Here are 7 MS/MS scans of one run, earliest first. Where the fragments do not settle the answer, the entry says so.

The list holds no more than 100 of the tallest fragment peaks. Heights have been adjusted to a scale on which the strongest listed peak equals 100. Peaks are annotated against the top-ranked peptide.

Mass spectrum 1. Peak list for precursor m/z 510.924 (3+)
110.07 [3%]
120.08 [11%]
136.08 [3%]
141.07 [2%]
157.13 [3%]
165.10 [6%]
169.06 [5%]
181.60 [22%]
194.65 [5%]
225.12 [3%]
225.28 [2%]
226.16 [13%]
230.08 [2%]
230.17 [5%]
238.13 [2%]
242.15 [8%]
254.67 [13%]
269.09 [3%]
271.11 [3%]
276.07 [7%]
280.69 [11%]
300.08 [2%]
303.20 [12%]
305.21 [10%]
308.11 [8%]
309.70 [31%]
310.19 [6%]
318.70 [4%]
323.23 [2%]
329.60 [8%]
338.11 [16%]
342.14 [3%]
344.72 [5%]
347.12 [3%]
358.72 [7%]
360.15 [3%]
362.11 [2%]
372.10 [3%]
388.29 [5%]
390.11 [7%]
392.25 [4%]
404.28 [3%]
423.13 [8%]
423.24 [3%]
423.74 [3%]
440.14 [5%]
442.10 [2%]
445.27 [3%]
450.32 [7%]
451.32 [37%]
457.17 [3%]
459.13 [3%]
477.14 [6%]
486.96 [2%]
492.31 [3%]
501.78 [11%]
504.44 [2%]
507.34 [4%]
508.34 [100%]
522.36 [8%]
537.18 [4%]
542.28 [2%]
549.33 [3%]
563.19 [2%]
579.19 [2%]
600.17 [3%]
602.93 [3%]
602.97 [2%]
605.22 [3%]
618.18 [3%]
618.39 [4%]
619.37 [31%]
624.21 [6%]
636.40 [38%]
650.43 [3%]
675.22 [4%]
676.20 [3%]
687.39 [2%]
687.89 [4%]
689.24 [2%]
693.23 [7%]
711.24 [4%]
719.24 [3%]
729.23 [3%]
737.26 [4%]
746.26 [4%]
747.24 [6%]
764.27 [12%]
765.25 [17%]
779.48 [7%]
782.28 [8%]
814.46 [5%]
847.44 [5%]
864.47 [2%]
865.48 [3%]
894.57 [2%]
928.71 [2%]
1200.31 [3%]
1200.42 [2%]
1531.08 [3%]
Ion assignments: 451.32: y1 +K[TMTpro] | 226.16: y1++ | 508.34: y2 +G | 254.67: y2++ | 636.40: y3 +Q | 318.70: y3++ | 308.11: b2 +FC[Carbamidomethyl] | 423.13: b3 +D | 537.18: b4 +N | 624.21: b5 +S | 711.24: b6 +S | 782.28: b7 +A | 618.39: y3-H2O | 619.37: y3-NH3 | 310.19: y3-NH3++ | 693.23: b6-H2O | 764.27: b7-H2O | 765.25: b7-NH3 | 230.08: int(DN) | 242.15: int(IQ) | 276.07: int(C[Carbamidomethyl]D) | 360.15: int(NSSA) | 390.11: int(C[Carbamidomethyl]DN) | 477.14: int(C[Carbamidomethyl]DNS) | 120.08: imm. F | 305.21: tag ion
Peptide: FC[Carbamidomethyl]DNSSAIQGK[TMTpro] - 99%
Mods: carbamidomethylation on C2 and a TMTpro tag on K11
Bond coverage: 9 of 10
Protein match: Phosphoribosylformylglycinamidine synthase (Pfas, Q5SUR0)
Neutral mass: 1529.750 Da
Residues whose order the peaks leave open: F1-C2

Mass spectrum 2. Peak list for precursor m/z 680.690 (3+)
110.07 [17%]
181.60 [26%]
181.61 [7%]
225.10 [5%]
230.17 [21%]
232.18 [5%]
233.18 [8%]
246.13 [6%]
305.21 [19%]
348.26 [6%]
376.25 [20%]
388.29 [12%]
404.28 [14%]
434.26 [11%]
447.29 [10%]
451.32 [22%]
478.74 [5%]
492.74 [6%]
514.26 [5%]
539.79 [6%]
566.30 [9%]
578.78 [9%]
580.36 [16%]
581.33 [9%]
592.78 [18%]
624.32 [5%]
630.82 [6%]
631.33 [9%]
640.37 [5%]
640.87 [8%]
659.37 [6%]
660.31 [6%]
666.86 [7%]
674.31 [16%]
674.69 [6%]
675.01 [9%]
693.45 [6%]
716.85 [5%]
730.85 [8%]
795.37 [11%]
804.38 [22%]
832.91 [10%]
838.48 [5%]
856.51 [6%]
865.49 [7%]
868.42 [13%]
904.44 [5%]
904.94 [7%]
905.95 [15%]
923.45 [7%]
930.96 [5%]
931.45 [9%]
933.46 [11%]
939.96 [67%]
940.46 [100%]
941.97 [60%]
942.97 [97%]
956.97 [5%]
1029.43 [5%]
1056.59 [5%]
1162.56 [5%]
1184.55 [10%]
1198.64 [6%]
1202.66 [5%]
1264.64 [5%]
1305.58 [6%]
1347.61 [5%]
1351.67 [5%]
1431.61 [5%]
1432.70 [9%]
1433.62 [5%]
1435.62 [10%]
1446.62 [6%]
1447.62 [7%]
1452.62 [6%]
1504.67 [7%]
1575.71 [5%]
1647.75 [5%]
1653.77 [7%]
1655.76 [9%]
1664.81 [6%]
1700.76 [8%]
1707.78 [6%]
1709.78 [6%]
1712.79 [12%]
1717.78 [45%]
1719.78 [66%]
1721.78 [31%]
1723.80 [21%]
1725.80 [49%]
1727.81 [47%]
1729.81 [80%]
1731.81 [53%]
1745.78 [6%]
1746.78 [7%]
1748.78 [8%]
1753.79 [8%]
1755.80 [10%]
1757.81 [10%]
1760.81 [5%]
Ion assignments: 451.32: y1 +K[TMTpro] | 580.36: y2 +E | 693.45: y3 +I | 856.51: y4 +Y | 539.79: y6++ +AE[Cation:Na] | 1264.64: y8 +GE | 1351.67: y9 +S | 1664.81: y12 +AQN | 832.91: y12++ | 376.25: b1 +[TMTpro]-A | 447.29: b2 +A | 1184.55: b9 | 1347.61: b10 +Y | 348.26: a1 | 674.69: precursor-H2O+++ | 675.01: precursor-NH3+++ | 305.21: tag ion
Peptide: [TMTpro]-AAQNSGEAEYIEK[TMTpro] with a sodium ion in place of a proton (+21.982 Da); the site is not settled - 40%; or something unlisted - 60%
Neutral mass: 2039.048 Da

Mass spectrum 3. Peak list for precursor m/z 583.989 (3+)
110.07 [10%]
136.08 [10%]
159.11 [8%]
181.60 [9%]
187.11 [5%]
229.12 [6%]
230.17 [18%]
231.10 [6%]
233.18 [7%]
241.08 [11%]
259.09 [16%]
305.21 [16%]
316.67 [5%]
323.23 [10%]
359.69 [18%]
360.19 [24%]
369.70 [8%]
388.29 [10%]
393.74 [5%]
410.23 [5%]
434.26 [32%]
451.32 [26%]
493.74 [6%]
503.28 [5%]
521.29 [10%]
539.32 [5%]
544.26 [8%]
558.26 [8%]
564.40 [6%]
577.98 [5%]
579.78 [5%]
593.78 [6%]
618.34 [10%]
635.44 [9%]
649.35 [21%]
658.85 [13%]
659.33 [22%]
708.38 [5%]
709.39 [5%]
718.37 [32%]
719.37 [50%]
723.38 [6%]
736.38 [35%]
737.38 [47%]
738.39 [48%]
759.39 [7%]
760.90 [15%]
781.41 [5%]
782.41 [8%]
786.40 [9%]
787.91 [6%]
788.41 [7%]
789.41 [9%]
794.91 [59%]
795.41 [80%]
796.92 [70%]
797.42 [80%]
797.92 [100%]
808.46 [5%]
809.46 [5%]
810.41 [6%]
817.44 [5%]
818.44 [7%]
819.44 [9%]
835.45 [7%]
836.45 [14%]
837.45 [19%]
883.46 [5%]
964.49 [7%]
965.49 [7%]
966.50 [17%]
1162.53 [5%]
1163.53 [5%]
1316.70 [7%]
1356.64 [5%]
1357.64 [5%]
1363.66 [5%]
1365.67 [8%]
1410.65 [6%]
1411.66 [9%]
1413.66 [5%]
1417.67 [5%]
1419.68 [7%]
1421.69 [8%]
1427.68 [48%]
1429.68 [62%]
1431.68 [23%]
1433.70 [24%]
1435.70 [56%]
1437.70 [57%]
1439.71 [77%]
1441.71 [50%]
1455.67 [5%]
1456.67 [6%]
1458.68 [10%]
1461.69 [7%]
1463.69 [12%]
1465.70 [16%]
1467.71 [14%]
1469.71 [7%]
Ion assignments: 451.32: y1 +K[TMTpro] | 564.40: y2 +L | 635.44: y3 +A | 393.74: y4++ +E[Cation:Na] | 1316.70: y9 | 658.85: y9++ | 434.26: b1 +[TMTpro]-E | 521.29: b2 +S | 649.35: b3 +Q | 736.38: b4 +S | 835.45: b5 +V | 964.49: b6 +E | 503.28: b2-H2O | 718.37: b4-H2O | 817.44: b5-H2O | 708.38: a4 | 577.98: precursor-H2O+++ | 305.21: tag ion | 965.49: b6 isotope
Peptide: [TMTpro]-ESQSVEEALK[TMTpro] with a sodium ion in place of a proton (+21.982 Da) (unlocalised) - 40%; or something unlisted - 60%
Neutral mass: 1748.945 Da

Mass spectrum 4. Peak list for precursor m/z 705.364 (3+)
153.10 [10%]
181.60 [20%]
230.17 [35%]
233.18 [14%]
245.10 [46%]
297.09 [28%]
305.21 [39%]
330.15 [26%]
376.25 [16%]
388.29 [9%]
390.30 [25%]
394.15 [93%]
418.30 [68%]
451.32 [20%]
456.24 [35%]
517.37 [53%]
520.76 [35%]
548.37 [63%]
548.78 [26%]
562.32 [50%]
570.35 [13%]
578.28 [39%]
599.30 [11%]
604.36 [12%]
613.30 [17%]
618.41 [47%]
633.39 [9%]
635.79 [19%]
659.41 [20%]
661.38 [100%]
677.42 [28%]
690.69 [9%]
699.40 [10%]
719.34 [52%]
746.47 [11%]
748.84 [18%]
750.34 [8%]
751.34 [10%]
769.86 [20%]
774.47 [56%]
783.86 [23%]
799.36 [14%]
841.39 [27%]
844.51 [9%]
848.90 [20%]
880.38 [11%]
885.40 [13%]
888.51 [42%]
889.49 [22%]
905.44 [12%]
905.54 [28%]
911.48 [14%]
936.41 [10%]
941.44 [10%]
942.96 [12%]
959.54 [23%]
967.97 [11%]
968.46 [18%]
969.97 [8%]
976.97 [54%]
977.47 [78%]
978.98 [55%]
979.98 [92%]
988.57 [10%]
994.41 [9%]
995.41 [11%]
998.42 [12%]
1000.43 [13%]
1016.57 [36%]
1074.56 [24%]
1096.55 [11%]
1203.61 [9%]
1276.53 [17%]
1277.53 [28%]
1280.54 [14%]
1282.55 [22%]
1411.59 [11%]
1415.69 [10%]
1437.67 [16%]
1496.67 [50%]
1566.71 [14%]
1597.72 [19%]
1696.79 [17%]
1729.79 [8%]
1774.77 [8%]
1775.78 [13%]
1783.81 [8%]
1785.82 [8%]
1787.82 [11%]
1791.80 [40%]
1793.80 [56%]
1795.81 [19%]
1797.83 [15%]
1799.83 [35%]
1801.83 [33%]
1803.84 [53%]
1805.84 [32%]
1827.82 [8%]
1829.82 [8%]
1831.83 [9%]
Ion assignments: 451.32: y1 +K[TMTpro] | 548.37: y2 +P | 677.42: y3 +E | 911.48: y5 +PD[Cation:Na] | 456.24: y5++ | 520.76: y6++ +E | 578.28: y7++ +D | 635.79: y8++ +D | 1496.67: y10 +PE | 748.84: y10++ | 1597.72: y11 +T | 799.36: y11++ | 1696.79: y12 +V | 848.90: y12++ | 418.30: b1 +[TMTpro]-L | 517.37: b2 +V | 618.41: b3 +T | 844.51: b5 +PE | 959.54: b6 +D | 1074.56: b7 +D | 1203.61: b8 +E | 1437.67: b10 +PD[Cation:Na] | 1566.71: b11 +E | 659.41: y3-H2O | 390.30: a1 | 305.21: tag ion
Peptide: [TMTpro]-LVTPEDDEPDEPK[TMTpro] and a sodium ion in place of a proton (+21.982 Da), position not fixed by the fragments - 90%
Protein match: Protein VAC14 homolog (Vac14, Q80WQ2)
Neutral mass: 2113.070 Da

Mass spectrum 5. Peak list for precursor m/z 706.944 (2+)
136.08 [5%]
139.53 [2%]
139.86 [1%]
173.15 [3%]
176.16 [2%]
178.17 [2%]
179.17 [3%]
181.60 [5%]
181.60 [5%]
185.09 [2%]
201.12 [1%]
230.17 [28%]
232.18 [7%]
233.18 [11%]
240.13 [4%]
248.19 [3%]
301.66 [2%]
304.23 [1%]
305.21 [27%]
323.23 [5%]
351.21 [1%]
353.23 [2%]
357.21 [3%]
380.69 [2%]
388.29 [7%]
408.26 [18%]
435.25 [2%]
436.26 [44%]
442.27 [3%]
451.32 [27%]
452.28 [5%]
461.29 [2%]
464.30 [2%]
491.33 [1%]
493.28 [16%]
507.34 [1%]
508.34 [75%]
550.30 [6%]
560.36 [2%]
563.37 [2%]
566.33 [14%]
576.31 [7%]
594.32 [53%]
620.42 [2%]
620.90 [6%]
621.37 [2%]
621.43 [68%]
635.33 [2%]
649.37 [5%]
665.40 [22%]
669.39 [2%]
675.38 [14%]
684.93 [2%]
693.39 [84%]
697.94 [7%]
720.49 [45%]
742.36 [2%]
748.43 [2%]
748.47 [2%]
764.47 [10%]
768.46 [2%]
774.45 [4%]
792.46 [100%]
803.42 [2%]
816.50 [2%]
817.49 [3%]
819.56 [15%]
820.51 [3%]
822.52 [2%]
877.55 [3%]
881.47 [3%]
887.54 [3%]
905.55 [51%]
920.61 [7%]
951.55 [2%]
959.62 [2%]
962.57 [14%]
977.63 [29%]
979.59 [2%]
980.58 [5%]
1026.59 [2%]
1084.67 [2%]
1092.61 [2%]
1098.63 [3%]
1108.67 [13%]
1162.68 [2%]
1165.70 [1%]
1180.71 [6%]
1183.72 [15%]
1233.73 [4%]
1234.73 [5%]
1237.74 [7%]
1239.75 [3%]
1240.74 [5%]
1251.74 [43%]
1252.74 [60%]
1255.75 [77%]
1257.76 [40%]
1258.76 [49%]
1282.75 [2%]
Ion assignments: 451.32: y1 +K[TMTpro] | 508.34: y2 +G | 621.43: y3 +L | 720.49: y4 +V | 819.56: y5 +V | 920.61: y6 +T | 977.63: y7 +G | 436.26: b1 +[TMTpro]-M | 493.28: b2 +G | 594.32: b3 +T | 693.39: b4 +V | 792.46: b5 +V | 905.55: b6 +L | 962.57: b7 +G | 959.62: y7-H2O | 576.31: b3-H2O | 675.38: b4-H2O | 774.45: b5-H2O | 887.54: b6-H2O | 408.26: a1 | 566.33: a3 | 665.40: a4 | 764.47: a5 | 877.55: a6 | 697.94: precursor-H2O++ | 201.12: int(TV) | 357.21: int(GTVV) | 305.21: tag ion
Peptide: [TMTpro]-MGTVVLGK[TMTpro] - 99%
Mods: a TMTpro tag on the N-terminus and a TMTpro tag on K8
Bond coverage: 7 of 7
Neutral mass: 1411.873 Da
Residues whose order the peaks leave open: none

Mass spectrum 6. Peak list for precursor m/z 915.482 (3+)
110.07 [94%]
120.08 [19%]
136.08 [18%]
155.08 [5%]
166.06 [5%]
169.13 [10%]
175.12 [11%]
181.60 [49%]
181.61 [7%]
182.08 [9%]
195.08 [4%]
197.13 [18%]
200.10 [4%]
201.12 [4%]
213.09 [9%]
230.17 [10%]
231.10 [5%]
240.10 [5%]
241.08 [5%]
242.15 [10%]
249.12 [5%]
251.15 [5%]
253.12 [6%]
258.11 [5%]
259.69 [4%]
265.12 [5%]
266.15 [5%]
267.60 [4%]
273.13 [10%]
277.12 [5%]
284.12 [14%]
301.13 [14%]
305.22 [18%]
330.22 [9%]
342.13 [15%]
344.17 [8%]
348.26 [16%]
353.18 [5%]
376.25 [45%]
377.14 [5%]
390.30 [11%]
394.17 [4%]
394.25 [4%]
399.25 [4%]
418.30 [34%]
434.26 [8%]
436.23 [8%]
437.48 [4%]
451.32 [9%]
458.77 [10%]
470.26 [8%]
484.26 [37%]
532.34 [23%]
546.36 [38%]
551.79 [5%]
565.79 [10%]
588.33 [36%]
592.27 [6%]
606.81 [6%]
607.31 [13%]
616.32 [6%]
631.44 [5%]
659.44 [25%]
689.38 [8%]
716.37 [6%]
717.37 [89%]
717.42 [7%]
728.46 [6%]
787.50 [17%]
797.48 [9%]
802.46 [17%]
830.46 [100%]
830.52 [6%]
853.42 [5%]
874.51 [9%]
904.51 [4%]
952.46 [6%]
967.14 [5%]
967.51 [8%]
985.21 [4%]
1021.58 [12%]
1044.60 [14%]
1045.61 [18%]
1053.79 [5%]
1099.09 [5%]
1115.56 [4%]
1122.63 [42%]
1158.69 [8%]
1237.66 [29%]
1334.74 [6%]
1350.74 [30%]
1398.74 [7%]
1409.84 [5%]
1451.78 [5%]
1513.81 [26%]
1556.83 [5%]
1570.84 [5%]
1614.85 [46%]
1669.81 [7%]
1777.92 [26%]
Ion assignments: 182.08: y1 +Y | 253.12: y2 +A | 874.51: y8 | 1021.58: y9 +F | 1122.63: y10 +T | 1237.66: y11 +D | 1350.74: y12 +L | 1513.81: y13 +Y | 1614.85: y14 +T | 1777.92: y15 +Y | 376.25: b1 +[TMTpro]-A | 588.33: b3 +PD | 717.37: b4 +E | 830.46: b5 +L | 967.51: b6 +H | 484.26: b6++ | 565.79: b7++ +Y | 616.32: b8++ +T | 607.31: b8-H2O++ | 853.42: b12-H2O++ | 348.26: a1 | 689.38: a4 | 802.46: a5 | 169.13: int(PV-CO) | 197.13: int(PV) | 213.09: int(PD) | 249.12: int(TF) | 251.15: int(LH) | 265.12: int(YT) | 273.13: int(HY-CO) | 301.13: int(HY) | 342.13: int(PDE) | 592.27: int(PDELH) | 110.07: imm. H | 120.08: imm. F | 136.08: imm. Y | 305.22: tag ion
Peptide: [TMTpro]-APDELHYTYLDTFGRPVIVAY - 99%
Mods: a TMTpro tag on the N-terminus
Bond coverage: 14 of 20
Protein match: Dolichyl-diphosphooligosaccharide--protein glycosyltransferase subunit 1 (Rpn1, Q91YQ5)
Neutral mass: 2743.424 Da
Residues whose order the peaks leave open: P2-D3, G14-V19

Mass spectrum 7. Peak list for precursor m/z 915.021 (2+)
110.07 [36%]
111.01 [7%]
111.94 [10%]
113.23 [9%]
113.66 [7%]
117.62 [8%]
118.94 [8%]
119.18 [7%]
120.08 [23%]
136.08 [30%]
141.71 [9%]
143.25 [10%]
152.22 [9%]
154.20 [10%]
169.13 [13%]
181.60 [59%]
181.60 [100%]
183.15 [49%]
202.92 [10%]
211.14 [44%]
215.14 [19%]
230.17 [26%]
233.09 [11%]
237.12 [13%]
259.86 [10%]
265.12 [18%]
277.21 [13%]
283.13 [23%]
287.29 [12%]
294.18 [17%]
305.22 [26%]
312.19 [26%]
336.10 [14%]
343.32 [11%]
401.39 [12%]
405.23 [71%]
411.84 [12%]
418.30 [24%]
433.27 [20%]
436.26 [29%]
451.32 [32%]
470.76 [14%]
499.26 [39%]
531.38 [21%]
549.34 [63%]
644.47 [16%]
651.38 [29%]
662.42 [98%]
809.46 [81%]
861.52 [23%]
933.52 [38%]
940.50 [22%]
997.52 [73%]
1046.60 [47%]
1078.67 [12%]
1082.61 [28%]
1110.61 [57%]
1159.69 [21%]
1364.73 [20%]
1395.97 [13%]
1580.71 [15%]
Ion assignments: 283.13: y2 +TY | 436.26: b1 +[TMTpro]-M | 549.34: b2 +L | 662.42: b3 +L | 809.46: b4 +M[Oxidation] | 940.50: b5 +M | 997.52: b6 +G | 1110.61: b7 +L | 265.12: y2-H2O | 933.52: b6-CH4SO | 1046.60: b7-CH4SO | 1159.69: b8-CH4SO | 1082.61: a7 | 294.18: int(PLT-H2O) | 312.19: int(PLT) | 336.10: int(M[Oxidation]MG) | 136.08: imm. Y | 305.22: tag ion
Peptide: [TMTpro]-MLLM[Oxidation]MGLLLPLTY - 99%
Mods: a TMTpro tag on the N-terminus and oxidation on M4
Bond coverage: 8 of 12
Protein match: Cytochrome c1, heme protein, mitochondrial (Cyc1, Q9D0M3)
Neutral mass: 1828.027 Da
Residues whose order the peaks leave open: L8-L11, T12-Y13

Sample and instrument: The sample is from Mus musculus. The study develops a luminescence-based high-throughput assay for GLUT4 translocation and identifies a small-molecule insulin sensitizer that acts through Unc119 proteins, independently of PPAR. Proteomics samples were TMTpro 16-plex labelled, pooled and fractionated, so each run holds a mix of conditions. Reduction, alkylation, SP3 cleanup, trypsin/Lys-C digestion, TMTpro-16plex labelling, pooling, basic pH reverse-phase fractionation (24 fractions, 12 analysed), stage-tip desalting, LC-MS/MS on Orbitrap Eclipse. Recorded for this sample: multiplex: pooled TMTpro-16plex channels of mixed experimental conditions. The proteins underwent trypsin digestion. Precursors were fragmented using HCD; instrument: Orbitrap Eclipse.